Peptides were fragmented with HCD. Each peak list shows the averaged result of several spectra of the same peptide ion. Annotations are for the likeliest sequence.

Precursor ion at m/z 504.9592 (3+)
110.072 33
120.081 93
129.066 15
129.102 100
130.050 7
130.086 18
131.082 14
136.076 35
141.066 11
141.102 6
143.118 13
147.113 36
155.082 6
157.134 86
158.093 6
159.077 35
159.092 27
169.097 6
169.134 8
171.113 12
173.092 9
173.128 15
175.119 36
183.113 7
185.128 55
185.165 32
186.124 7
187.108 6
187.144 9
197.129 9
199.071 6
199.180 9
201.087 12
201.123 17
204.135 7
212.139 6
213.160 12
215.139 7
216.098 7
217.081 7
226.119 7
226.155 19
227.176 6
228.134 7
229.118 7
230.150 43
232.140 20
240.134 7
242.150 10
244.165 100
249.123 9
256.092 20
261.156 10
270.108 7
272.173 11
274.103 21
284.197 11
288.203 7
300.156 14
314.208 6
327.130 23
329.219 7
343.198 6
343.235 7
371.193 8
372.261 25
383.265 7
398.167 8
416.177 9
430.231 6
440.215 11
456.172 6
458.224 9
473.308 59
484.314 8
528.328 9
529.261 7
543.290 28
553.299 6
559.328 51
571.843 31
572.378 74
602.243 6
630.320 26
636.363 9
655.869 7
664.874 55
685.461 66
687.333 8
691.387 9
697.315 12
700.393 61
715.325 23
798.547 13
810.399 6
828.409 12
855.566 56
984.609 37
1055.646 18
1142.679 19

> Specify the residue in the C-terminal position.
Residue: lysine (K).

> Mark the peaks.
147.113 (y1) | 244.165 (y2) | 372.261 (y3) | 473.308 (y4) | 572.378 (y5) | 685.461 (y6) | 343.235 (y6 2+) | 798.547 (y7) | 855.566 (y8) | 984.609 (y9) | 1055.646 (y10) | 528.328 (y10 2+) | 1142.679 (y11) | 571.843 (y11 2+) | 636.363 (y12 2+) | 664.874 (y13 2+) | 700.393 (y14 2+) | 185.128 (b2) | 242.150 (b3) | 371.193 (b4) | 458.224 (b5) | 529.261 (b6) | 715.325 (b8) | 828.409 (b9) | 129.102 (y1-H2O) | 130.086 (y1-NH3) | 226.155 (y2-H2O) | 655.869 (y13-H2O 2+) | 691.387 (y14-H2O 2+) | 440.215 (b5-H2O) | 697.315 (b8-H2O) | 810.399 (b9-H2O) | 157.134 (a2) | 343.198 (a4) | 430.231 (a5) | 687.333 (a8) | 129.066 (internal AG) | 131.082 (internal SA-CO) | 141.066 (internal SA-H2O) | 143.118 (internal GL-CO) | 159.077 (internal SA) | 171.113 (internal GL) | 173.092 (internal AE-CO) | 173.128 (internal VT-CO) | 183.113 (internal VT-H2O) | 185.165 (internal LV-CO) | 199.071 (internal ES-H2O) | 199.180 (internal LL-CO) | 201.087 (internal AE) | 201.123 (internal VT) | 212.139 (internal TK-H2O) | 213.160 (internal LV) | 217.081 (internal ES) | 227.176 (internal LL) | 230.150 (internal TK) | 256.092 (internal GES-H2O) | 274.103 (internal GES) | 284.197 (internal GLL) | 300.156 (internal EGL) | 314.208 (internal LVT) | 329.219 (internal VTK) | 383.265 (internal GLLV)

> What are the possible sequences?
IAGESAEGLLVTKPK, 0.99